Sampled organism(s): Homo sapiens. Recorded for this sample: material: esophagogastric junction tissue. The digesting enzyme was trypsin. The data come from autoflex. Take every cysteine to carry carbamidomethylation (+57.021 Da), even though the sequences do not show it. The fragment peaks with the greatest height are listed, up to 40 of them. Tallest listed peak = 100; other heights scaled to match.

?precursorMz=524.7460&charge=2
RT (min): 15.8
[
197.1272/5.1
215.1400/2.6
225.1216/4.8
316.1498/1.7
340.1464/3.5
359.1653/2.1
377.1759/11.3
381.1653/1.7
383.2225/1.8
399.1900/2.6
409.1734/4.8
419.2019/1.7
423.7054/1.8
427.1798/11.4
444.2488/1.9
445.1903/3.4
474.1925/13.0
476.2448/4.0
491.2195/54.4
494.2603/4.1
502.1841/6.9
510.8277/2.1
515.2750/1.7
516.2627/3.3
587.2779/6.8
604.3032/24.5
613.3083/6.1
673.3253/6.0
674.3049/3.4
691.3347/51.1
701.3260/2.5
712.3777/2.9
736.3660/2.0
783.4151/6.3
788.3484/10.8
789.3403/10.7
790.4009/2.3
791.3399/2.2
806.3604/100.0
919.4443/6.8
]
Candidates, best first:
#1 ELDSLNSDR (prob. 99%)
Chemical formula: C41H69N13O19
Calculated monoisotopic mass: 1047.4833 Da
Precursor mass error: -5.5 ppm
Bond coverage: 6 of 8
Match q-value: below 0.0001
Order not fixed by the main ion series: S7-R9
Fragment ions: 377.1759 y3 +SDR, 491.2195 y4 +N, 604.3032 y5 +L, 691.3347 y6 +S, 806.3604 y7 +D, 919.4443 y8 +L, 445.1903 b4, 359.1653 y3-H2O, 474.1925 y4-NH3, 587.2779 y5-NH3, 673.3253 y6-H2O, 674.3049 y6-NH3, 788.3484 y7-H2O, 789.3403 y7-NH3, 225.1216 b2-H2O, 340.1464 b3-H2O, 427.1798 b4-H2O, 215.1400 a2, 316.1498 LDS internal